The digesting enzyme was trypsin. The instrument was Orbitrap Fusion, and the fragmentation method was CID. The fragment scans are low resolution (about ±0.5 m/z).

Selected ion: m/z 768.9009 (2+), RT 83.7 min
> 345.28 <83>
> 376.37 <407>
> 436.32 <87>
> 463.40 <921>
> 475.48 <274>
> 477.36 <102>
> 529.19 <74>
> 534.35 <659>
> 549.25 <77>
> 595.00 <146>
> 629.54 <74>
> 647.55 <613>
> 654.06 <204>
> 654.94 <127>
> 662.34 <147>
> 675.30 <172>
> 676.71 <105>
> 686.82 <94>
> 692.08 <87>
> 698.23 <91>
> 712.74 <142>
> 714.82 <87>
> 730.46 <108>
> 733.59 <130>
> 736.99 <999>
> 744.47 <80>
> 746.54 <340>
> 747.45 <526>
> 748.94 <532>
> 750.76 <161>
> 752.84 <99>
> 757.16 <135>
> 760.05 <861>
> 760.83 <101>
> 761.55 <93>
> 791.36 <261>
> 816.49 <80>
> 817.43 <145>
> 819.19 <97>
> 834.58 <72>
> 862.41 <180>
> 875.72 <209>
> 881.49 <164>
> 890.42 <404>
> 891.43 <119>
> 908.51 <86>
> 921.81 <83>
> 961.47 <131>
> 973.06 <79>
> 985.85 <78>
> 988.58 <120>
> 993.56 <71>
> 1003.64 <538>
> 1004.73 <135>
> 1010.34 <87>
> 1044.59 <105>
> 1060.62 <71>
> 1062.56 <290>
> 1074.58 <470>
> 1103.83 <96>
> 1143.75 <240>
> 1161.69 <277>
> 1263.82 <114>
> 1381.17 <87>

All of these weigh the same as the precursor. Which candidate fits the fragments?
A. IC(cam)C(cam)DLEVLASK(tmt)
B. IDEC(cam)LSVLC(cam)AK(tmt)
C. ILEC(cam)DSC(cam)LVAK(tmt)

Final answer: A, IC(cam)C(cam)DLEVLASK(tmt). Matched ions (b and y): 17 for A, 6 for B and 4 for C.

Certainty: 99%
Fragment matches: 463.40 (y2), 760.05 (parent-18^2+), 534.35 (y3), 647.55 (y4), 1003.64 (b8), 1074.58 (b9), 376.37 (y1), 890.42 (b7), 746.54 (y5), 1161.69 (b10), 791.36 (b6), 875.72 (y6), 662.34 (b5), 712.74 (y10^2+), 1004.73 (b8 isotope), 988.58 (y7), 891.43 (b7 isotope), 1263.82 (y9), 1103.83 (y8), 549.25 (b4), 629.54 (y4-18)